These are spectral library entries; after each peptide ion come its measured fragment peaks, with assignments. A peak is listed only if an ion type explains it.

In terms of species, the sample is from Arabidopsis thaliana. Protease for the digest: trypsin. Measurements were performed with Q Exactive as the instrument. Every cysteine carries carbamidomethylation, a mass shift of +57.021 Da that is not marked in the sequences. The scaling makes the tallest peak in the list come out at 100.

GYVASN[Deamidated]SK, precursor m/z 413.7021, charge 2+
-----
129.103 22 [y1-H2O]
130.087 8 [y1-NH3]
136.076 66 [imm(Y)]
143.119 4 [int. VA-CO]
147.114 14 [y1]
171.113 4 [int. VA]
193.098 100 [a2]
216.135 4 [y2-H2O]
221.093 25 [b2]
234.146 63 [y2]
349.175 16 [y3]
418.198 2 [y4-H2O]
436.207 20 [y4]
489.237 3 [y5-H2O]
507.243 31 [y5]
588.298 3 [y6-H2O]
606.312 23 [y6]
-----
Estimated confidence: firm